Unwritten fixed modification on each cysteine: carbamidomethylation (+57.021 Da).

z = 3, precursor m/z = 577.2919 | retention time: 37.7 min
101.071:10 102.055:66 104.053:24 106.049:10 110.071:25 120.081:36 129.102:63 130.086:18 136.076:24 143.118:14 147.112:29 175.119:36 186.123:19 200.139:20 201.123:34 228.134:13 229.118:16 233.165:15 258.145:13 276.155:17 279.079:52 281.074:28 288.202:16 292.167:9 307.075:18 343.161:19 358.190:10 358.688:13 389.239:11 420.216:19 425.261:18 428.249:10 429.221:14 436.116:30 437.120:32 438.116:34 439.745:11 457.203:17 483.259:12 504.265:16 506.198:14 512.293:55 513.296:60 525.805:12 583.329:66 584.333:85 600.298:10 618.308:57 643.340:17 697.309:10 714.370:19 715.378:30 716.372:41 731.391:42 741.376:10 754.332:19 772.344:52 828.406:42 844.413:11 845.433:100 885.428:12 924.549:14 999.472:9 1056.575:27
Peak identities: 147.112: y1 | 276.155: y2 | 389.239: y3 | 504.265: y4 | 618.308: y5 | 731.391: y6 | 845.433: y7 | 186.123: b2 | 428.249: b4 | 600.298: b6 | 772.344: b8 | 885.428: b9 | 999.472: b10 | 129.102: y1-H2O | 130.086: y1-NH3 | 258.145: y2-H2O | 714.370: y6-NH3 | 828.406: y7-NH3 | 697.309: b7-H2O | 754.332: b8-H2O | 343.161: internal LND | 457.203: internal NLND | 102.055: immonium E
Sequences that fit: {"GKLEDGDGINLNDIEK": 0.99}
Chemical formula: C72H120N20O29
Mass error: +0.5 ppm
Bond coverage: 11 of 15
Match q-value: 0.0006
Source protein: CBP80/20-dependent translation initiation factor (CTIF, O43310)
Position in protein: 148-163
Organism: Homo sapiens
Order not shown by the fragments: G1-K2, L3-E4, D5-G6, D7-G8

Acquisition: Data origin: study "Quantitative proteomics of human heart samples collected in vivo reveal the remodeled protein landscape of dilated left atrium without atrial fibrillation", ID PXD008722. The biological source of the sample is Homo sapiens. The sample: material: right atrium biopsy; clinical group: mitral valve regurgitation; fraction: 3. Peptides were generated by digestion with trypsin. Instrument: Q Exactive; fragmentation: HCD.